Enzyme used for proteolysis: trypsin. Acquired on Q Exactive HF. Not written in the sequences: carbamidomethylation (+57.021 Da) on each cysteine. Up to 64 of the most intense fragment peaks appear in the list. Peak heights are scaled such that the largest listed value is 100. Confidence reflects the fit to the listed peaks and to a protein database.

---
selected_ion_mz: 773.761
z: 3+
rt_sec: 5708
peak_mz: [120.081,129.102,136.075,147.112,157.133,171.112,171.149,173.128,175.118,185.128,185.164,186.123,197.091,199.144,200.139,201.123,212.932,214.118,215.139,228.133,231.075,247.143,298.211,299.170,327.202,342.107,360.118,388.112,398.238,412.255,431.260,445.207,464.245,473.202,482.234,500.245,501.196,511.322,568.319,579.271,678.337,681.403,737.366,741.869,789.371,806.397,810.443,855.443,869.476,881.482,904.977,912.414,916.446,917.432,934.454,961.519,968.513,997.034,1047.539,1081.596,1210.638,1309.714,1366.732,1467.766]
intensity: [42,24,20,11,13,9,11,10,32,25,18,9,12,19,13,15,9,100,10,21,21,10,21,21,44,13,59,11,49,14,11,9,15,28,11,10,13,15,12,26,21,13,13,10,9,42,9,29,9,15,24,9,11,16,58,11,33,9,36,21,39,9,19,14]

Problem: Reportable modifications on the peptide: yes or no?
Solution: No, none to report.

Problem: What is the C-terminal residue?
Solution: K = lysine.

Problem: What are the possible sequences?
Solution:
1) VNIAIVGGGATGVELSAELHNAVK: firm

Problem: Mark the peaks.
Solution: 129.102 y1-H2O; 147.112 y1; 186.123 a2; 197.091 b2-NH3; 214.118 b2; 298.211 internal-IAI; 299.170 internal-NIA; 327.202 b3; 398.238 b4; 412.255 internal-NIAI; 431.260 y4; 511.322 b5; 568.319 y5; 681.403 y6; 810.443 y7; 855.443 y18^2; 881.482 y8; 904.977 y19^2; 961.519 y20^2; 968.513 y9; 997.034 y21^2; 1081.596 y10; 1210.638 y11; 1309.714 y12; 1366.732 y13; 1467.766 y14

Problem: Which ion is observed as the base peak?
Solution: That peak, m/z 214.118, is b2: the first 2 residues (VN), charge 1+.

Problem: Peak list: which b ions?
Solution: b2, b3, b4 and b5.

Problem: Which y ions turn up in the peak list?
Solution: y1, y4, y5, y6, y7, y8, y9, y10, y11, y12, y13, y14, y18, y19, y20 and y21.